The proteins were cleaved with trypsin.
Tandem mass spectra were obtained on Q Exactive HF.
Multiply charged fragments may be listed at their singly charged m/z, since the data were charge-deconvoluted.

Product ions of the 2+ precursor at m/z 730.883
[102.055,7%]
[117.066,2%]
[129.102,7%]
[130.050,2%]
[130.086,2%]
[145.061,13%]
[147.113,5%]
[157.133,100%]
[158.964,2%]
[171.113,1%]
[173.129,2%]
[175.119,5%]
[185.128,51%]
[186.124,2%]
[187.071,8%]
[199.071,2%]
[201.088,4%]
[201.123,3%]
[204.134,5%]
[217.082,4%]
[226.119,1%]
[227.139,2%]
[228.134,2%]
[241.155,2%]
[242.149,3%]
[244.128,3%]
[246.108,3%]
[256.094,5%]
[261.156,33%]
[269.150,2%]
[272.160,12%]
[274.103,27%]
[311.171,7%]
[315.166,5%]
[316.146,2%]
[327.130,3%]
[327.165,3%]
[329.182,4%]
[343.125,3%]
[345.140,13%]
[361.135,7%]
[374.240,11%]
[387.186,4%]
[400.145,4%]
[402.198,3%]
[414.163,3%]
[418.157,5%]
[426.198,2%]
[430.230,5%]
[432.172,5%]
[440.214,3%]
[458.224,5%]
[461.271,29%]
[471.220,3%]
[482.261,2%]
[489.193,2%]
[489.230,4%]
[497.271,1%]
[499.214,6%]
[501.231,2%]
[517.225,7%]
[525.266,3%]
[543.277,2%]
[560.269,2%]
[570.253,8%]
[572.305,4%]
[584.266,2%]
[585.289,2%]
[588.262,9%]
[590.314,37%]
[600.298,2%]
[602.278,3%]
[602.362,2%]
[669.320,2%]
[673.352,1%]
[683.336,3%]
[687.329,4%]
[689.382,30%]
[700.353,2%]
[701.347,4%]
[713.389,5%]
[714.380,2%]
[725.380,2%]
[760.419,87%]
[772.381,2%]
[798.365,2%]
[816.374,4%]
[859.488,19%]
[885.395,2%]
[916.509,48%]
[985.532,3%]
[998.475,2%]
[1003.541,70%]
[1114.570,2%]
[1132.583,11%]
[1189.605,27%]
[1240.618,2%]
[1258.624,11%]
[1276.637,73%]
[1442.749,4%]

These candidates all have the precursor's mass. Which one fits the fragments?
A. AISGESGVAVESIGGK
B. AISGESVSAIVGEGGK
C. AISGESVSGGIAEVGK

Result: A, AISGESGVAVESIGGK.

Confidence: 0.99
Peak assignments:
- y1, 147.11
- y2, 204.13
- y3, 261.16
- y4, 374.24
- y5, 461.27
- y6, 590.31
- y7, 689.38
- y8, 760.42
- y9, 859.49
- y10, 916.51
- y11, 1003.54
- y12, 1132.58
- y13, 1189.61
- y14, 1276.64
- b2, 185.13
- b3, 272.16
- b4, 329.18
- b5, 458.22
- b7, 602.28
- b8, 701.35
- b9, 772.38
- y1-H2O, 129.10
- y1-NH3, 130.09
- y2-H2O, 186.12
- y3-NH3, 244.13
- y6-H2O, 572.31
- y11-H2O, 985.53
- y12-H2O, 1114.57
- y14-H2O, 1258.62
- b4-H2O, 311.17
- b5-H2O, 440.21
- b7-H2O, 584.27
- b8-H2O, 683.34
- a2, 157.13
- a5, 430.23
- a8, 673.35
- internal-SG-CO, 117.07
- internal-SG, 145.06
- internal-VA, 171.11
- internal-IS-CO, 173.13
- internal-GE, 187.07
- internal-ES-H2O, 199.07
- internal-IS, 201.12
- internal-ES, 217.08
- internal-GVA, 228.13
- internal-SGE-H2O, 256.09
- internal-SGE, 274.10
- internal-SGVA, 315.17
- internal-SGES, 361.14
- internal-ISGE, 387.19
- immonium E, 102.06